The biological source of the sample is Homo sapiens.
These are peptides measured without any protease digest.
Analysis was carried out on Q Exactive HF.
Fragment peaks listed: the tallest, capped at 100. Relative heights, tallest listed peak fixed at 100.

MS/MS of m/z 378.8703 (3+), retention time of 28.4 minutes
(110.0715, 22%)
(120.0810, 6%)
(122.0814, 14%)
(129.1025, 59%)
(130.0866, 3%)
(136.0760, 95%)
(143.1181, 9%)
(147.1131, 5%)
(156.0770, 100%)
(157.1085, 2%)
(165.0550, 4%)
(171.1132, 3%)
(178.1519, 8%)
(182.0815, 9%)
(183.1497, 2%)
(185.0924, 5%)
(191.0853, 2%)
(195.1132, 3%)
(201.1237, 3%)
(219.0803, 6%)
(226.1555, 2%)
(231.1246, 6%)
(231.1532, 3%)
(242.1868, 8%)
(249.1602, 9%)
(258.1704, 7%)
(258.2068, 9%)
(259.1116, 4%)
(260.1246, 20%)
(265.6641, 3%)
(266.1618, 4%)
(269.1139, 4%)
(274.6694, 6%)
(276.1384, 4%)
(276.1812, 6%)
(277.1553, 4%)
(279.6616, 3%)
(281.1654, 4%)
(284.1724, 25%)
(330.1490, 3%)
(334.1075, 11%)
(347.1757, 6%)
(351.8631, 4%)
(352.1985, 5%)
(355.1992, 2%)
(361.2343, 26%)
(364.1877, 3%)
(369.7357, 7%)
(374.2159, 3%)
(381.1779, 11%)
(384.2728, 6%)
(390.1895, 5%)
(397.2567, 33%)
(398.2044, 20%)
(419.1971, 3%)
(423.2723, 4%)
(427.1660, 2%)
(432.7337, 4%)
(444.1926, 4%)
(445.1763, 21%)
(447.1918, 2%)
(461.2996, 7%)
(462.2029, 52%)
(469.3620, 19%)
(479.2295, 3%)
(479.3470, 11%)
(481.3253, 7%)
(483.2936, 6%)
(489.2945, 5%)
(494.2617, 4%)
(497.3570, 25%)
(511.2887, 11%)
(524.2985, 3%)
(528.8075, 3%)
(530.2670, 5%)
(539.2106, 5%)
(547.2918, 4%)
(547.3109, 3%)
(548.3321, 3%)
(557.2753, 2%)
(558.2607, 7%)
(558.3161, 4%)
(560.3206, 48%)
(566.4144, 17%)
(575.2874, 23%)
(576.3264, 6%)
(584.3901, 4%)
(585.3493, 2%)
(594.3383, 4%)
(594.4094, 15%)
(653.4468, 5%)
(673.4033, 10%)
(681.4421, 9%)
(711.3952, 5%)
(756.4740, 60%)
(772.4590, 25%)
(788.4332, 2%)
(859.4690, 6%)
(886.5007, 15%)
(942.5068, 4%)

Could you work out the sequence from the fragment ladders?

Converting the precursor at m/z 378.8703 (3+) to neutral mass gives 1133.589 Da.

y series, read from the C-terminus, beginning at water plus a proton (19.018):
y1 156.0770: +137.0592 = H
y2 284.1724: +128.0954 = K
y3 397.2567: +113.0843 = L/I
y4 560.3206: +163.0639 = Y
y5 673.4033: +113.0827 = L/I
y6 788.4332: +115.0299 = D
y7 859.4690: +71.0358 = A
How far from the last y ion to MH+? 275.13 = possibly F + Q, or K + M(+15.99)

b series, N-terminal end first, starting from the mass of a proton (1.007):
b2 276.1384: +275.1311 = possibly F + Q, or K + M(+15.99)
b3 347.1757: +71.0373 = A
b4 462.2029: +115.0272 = D
b5 575.2874: +113.0845 = L/I

From these steps alone: <275.1311>ADLYLKH. Mass does not tell L from I, so L stands for either.

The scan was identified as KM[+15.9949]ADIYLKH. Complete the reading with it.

The gap of 275.1311 is KM[+15.9949], calculated 275.130.
Peptide mass: 1133.590 Da (calculated).

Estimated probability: 0.99
Identified fragments:
156.0770,y1
136.0760,imm Y
462.2029,b4
560.3206,y4
397.2567,y3
284.1724,y2
575.2874,b5
110.0715,imm H
445.1763,b4-17
398.2044,b4-64
334.1075,internal M[+15.9949]AD
511.2887,b5-64
673.4033,y5
249.1602,internal IY-28
242.1868,internal LK
558.2607,b5-17
219.0803,internal M[+15.9949]A
859.4690,y7
347.1757,b3
277.1553,internal IY
547.2918,a5
266.1618,y2-18
259.1116,b2-17
942.5068,y8-64
276.1384,b2
444.1926,b4-18
330.1490,b3-17
447.1918,internal M[+15.9949]ADI
191.0853,internal M[+15.9949]A-28
788.4332,y6
557.2753,b5-18